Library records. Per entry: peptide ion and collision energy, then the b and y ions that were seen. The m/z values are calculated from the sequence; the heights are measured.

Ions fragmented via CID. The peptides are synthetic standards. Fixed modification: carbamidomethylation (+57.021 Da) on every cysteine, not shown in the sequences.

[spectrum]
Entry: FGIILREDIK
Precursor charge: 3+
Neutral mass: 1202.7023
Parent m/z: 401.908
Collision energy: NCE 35
130.602[118] "y2++"
147.113[59] "y1"
205.097[176] "b2"
260.197[999] "y2"
318.181[176] "b3"
330.687[157] "y5++"
350.729[20] "b6++"
387.229[137] "y6++"
431.265[98] "b4"
443.771[392] "y7++"
472.764[744] "b8++"
500.314[764] "y8++"
528.824[999] "y9++"
529.306[666] "b9++"
544.349[59] "b5"

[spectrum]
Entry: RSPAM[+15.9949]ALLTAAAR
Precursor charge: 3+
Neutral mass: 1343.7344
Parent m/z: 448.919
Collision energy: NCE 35
159.100[10] "y3++"
171.100[30] "b3++"
175.119[60] "y1"
244.140[20] "b2"
245.143[70] "y5++"
246.156[110] "y2"
280.136[60] "b5++"
301.685[90] "y6++"
315.655[260] "b6++"
317.193[310] "y3"
341.193[30] "b3"
358.227[110] "y7++"
372.197[440] "b7++"
388.230[310] "y4"
393.745[30] "y8++"
412.230[100] "b4"
428.739[999] "b8++"
467.263[20] "y9++"
479.263[529] "b9++"
489.278[559] "y5"
502.781[10] "y10++"
514.781[250] "b10++"
550.300[260] "b11++"
551.308[70] "y11++"
559.266[110] "b5"
585.819[140] "b12++"
594.824[30] "y12++"
602.362[380] "y6"
630.303[320] "b6"
715.446[40] "y7"
743.387[160] "b7"
856.471[30] "b8"

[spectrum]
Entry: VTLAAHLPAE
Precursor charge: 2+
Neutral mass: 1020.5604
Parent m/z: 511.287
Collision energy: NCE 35
148.060[41] "y1"
201.123[247] "b2"
219.098[62] "y2"
297.174[41] "b6++"
314.207[51] "b3"
316.150[371] "y3"
319.169[21] "y6++"
353.716[10] "b7++"
354.687[10] "y7++"
385.245[124] "b4"
402.242[103] "b8++"
411.229[577] "y8++"
429.234[237] "y4"
437.761[196] "b9++"
456.282[72] "b5"
461.753[103] "y9++"
566.293[206] "y5"
593.341[175] "b6"
637.330[433] "y6"
706.425[453] "b7"
708.367[546] "y7"
803.477[103] "b8"
821.452[999] "y8"
874.515[587] "b9"
922.499[93] "y9"

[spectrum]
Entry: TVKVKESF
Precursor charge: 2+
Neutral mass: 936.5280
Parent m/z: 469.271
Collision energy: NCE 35
166.086[110] "y1"
201.123[220] "b2"
253.118[100] "y2"
329.218[40] "b3"
343.216[10] "b6++"
369.213[939] "y6++"
382.161[20] "y3"
386.732[140] "b7++"
418.747[140] "y7++"
428.287[140] "b4"
510.256[140] "y4"
556.382[40] "b5"
609.324[430] "y5"
685.424[70] "b6"
737.419[999] "y6"
772.456[60] "b7"

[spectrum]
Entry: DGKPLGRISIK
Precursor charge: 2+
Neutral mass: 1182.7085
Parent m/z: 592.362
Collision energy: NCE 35
260.197[10] "y2"
284.658[20] "b6++"
301.151[30] "b3"
347.229[10] "y3"
442.290[210] "y8++"
460.313[10] "y4"
462.767[20] "b9++"
506.337[90] "y9++"
511.287[30] "b5"
519.309[110] "b10++"
534.848[739] "y10++"
673.436[60] "y6"
724.410[20] "b7"
786.520[40] "y7"
837.494[20] "b8"
883.572[999] "y8"
924.526[20] "b9"
1037.610[80] "b10"

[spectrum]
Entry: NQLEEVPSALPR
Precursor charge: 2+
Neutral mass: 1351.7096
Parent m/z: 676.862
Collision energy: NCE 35
243.109[90] "b2"
272.172[100] "y2"
356.193[100] "b3"
385.256[110] "y3"
456.293[10] "y4"
485.235[100] "b4"
543.325[30] "y5"
555.811[10] "y10++"
614.278[140] "b5"
619.841[20] "y11++"
640.378[999] "y6"
713.346[440] "b6"
739.446[170] "y7"
810.399[20] "b7"
868.489[210] "y8"
897.431[20] "b8"
968.468[80] "b9"
997.531[240] "y9"
1081.552[150] "b10"
1110.615[220] "y10"